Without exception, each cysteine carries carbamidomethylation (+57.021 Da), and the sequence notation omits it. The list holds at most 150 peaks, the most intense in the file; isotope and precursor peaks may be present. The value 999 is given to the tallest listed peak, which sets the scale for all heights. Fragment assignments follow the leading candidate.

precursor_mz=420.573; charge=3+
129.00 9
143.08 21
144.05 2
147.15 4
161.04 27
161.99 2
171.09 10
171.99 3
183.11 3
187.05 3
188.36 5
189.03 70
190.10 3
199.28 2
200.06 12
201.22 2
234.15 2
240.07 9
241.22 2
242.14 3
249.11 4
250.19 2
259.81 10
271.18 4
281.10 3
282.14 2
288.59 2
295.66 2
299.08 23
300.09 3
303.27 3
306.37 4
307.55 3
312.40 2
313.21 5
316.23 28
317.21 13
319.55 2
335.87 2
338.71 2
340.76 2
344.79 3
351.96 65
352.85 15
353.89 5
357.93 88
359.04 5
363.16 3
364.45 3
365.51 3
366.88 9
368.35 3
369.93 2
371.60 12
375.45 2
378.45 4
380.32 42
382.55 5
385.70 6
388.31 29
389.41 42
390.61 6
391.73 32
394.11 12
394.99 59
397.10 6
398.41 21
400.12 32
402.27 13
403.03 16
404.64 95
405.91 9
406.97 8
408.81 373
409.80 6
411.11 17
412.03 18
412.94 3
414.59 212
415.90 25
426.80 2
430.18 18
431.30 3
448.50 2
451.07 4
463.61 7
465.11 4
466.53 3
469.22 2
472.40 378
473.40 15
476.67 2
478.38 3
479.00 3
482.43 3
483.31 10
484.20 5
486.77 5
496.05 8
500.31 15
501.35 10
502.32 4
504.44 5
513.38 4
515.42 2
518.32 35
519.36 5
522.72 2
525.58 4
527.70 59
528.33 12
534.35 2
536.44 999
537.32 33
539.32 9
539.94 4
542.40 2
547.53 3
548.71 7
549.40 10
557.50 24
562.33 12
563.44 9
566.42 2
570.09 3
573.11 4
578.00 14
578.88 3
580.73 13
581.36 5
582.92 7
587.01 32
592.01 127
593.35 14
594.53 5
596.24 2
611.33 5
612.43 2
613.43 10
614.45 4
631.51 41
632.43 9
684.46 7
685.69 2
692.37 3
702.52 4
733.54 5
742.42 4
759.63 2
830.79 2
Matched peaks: {"518.32": "y5", "631.51": "y6", "316.23": "y6^2+", "380.32": "y7^2+", "415.90": "y8^2+", "472.40": "y9^2+", "536.44": "y10^2+", "357.93": "y10^3+", "587.01": "y11^2+", "189.03": "b2", "557.50": "b11^2+", "299.08": "b3-18", "161.04": "a2", "414.59": "prec-18^3+", "519.36": "y5 13C", "632.43": "y6 13C"}
Top hit: STQIAQLGRASK
Estimated confidence: 0.99
Could also be: nothing close
Modified residues: none
Explained intensity: 55%
Bond coverage: 8 of 11
Taxon: Bacillus subtilis
Measured neutral mass: 1258.697 Da
Stretches of unproven order: G8-S11

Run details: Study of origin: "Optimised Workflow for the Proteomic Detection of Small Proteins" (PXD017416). This one is from Bacillus subtilis subsp. subtilis str. 168. Sample conditions: strain: 168 trp+; material: cells (intracellular proteins); extract: Lys-C digest; method: LTQ Orbitrap Elite, CID. Which fragmentation method? CID. The fragment scans are low resolution (about ±0.5 m/z).